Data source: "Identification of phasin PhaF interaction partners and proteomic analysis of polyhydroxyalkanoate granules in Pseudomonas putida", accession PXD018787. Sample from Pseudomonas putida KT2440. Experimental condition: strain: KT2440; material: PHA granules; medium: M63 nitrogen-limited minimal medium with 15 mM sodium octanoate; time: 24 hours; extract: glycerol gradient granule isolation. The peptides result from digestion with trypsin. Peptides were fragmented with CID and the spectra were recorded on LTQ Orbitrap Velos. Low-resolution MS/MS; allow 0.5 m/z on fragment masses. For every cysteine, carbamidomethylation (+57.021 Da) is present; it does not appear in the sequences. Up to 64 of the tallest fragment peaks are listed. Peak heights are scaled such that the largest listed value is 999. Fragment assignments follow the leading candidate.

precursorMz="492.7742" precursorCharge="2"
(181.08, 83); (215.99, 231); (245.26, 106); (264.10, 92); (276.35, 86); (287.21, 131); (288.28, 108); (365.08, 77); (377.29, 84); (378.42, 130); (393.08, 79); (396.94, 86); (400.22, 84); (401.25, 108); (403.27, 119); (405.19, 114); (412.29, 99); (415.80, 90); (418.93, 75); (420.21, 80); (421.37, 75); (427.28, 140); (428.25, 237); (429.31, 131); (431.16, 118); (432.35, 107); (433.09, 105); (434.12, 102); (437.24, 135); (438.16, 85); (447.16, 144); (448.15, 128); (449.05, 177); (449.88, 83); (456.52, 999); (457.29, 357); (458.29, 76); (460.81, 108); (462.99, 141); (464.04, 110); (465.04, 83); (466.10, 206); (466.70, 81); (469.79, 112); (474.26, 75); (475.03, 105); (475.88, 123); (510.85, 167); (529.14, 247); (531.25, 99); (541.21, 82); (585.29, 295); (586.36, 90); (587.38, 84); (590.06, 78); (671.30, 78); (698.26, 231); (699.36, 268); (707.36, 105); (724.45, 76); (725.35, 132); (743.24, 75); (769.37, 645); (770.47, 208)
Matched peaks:
mz,ion
215.99,b2
287.21,b3
400.22,b4
529.14,b5
585.29,y5
586.36,y5 M+1
698.26,y6
769.37,y7
770.47,y7 M+1
Putative IDs: {"SQALEPIAR": 0.99}
Chemical formula: C42H73N13O14; Monoisotopic mass: 983.5400 Da; Error: -6.2 ppm; Explained intensity: 23%; Cleavages seen: 4 of 8; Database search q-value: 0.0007; Organism: Pseudomonas putida; Residues the ladder does not order: S1-Q2, P6-R9